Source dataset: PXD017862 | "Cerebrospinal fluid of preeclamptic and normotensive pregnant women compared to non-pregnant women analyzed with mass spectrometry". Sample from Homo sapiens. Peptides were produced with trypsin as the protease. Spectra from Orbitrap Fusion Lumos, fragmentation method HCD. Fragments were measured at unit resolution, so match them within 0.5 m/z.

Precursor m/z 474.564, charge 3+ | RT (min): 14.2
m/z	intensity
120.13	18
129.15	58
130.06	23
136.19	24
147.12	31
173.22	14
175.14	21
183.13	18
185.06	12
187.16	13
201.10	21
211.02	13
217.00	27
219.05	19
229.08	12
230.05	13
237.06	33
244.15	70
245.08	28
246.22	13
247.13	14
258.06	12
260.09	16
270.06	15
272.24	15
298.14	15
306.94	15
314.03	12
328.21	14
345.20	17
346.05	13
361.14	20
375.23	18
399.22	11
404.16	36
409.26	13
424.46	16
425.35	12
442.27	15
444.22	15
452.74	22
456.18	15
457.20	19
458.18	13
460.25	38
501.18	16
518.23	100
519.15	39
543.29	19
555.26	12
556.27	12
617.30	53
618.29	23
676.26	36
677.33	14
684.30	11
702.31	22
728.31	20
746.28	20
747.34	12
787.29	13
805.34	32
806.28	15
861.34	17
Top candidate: KMTVTDQ(deam)VNC(cam)PK 0.95
PTMs: deamidation on Q7 and carbamidomethylation on C10
Elemental formula: C58H100N16O21S2
Calculated mass: 1420.6690 Da
Matched intensity: 50%
Backbone bonds with an ion: 10 of 11
Protein's organism: Homo sapiens
Neutral mass: 1420.670 Da
Residues whose order the peaks leave open: K1-M2
Interpreted peaks:
120.13	18	?
129.15	58	y1-H2O
130.06	23	?
136.19	24	?
147.12	31	y1
173.22	14	?
175.14	21	?
183.13	18	?
185.06	12	?
187.16	13	?
201.10	21	?
211.02	13	?
217.00	27	?
219.05	19	?
229.08	12	?
230.05	13	?
237.06	33	?
244.15	70	y2
245.08	28	?
246.22	13	?
247.13	14	?
258.06	12	?
260.09	16	b2
270.06	15	?
272.24	15	?
298.14	15	?
306.94	15	?
314.03	12	?
328.21	14	?
345.20	17	?
346.05	13	?
361.14	20	b3
375.23	18	?
399.22	11	?
404.16	36	y3
409.26	13	?
424.46	16	?
425.35	12	?
442.27	15	b4-H2O
444.22	15	?
452.74	22	b8++
456.18	15	?
457.20	19	?
458.18	13	?
460.25	38	b4
501.18	16	?
518.23	100	y4
519.15	39	y4 M+1
543.29	19	b5-H2O
555.26	12	?
556.27	12	?
617.30	53	y5
618.29	23	y5 M+1
676.26	36	b6
677.33	14	b6 M+1
684.30	11	?
702.31	22	?
728.31	20	?
746.28	20	y6
747.34	12	y6 M+1
787.29	13	b7-H2O
805.34	32	b7
806.28	15	b7 M+1
861.34	17	y7